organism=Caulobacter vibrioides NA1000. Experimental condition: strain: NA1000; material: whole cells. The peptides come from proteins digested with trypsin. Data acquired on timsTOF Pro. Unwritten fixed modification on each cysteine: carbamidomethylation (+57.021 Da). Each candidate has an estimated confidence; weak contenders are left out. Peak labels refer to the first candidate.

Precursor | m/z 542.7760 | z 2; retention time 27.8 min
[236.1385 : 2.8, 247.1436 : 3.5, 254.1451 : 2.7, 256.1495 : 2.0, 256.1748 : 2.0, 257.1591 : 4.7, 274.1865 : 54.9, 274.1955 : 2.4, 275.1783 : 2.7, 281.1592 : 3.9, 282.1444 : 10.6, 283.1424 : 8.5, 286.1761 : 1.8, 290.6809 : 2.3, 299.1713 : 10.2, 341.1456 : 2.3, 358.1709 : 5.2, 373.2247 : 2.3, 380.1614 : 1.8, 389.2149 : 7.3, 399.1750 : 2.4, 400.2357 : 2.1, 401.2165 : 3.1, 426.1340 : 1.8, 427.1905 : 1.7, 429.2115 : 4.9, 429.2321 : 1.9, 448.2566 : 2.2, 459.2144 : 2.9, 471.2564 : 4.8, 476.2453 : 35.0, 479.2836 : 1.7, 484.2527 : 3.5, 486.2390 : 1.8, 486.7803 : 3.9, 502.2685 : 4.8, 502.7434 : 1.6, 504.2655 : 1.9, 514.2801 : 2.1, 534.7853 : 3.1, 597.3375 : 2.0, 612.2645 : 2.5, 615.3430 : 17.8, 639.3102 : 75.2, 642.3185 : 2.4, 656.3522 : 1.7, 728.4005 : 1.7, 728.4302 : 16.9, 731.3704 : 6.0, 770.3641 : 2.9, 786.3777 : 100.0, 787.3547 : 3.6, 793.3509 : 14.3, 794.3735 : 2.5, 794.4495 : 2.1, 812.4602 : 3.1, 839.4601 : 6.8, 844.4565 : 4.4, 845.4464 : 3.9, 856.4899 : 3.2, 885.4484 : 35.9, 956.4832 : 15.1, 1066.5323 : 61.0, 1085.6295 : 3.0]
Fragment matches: int VF at 247.1436, y2-H2O at 256.1748, y2-NH3 at 257.1591, y2 at 274.1865, b3-H2O at 281.1592, b3-NH3 at 282.1444, b3 at 299.1713, y3 at 389.2149, b4-NH3 at 429.2115, y4-NH3 at 459.2144, y4 at 476.2453, y5 at 639.3102, y6 at 786.3777, b7-H2O at 793.3509, y7 at 885.4484, y8 at 956.4832
Candidates: {"QAVFYSDVR": "confident"}
Modified residues: none | Molecular formula: C49H73N13O15 | Share of listed intensity explained: 62% | Bonds covered: 7 of 8 | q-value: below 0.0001 | Protein: Phosphate transport system permease protein (pstC, A0A0H3C383) | Order taken from the database: V8-R9
Likely also present: TGAQLLETPR (2+, m/z 543.30): b4 at 358.1709, b5 at 471.2564, y5 at 615.3430, y6 at 728.4302, y7 at 856.4899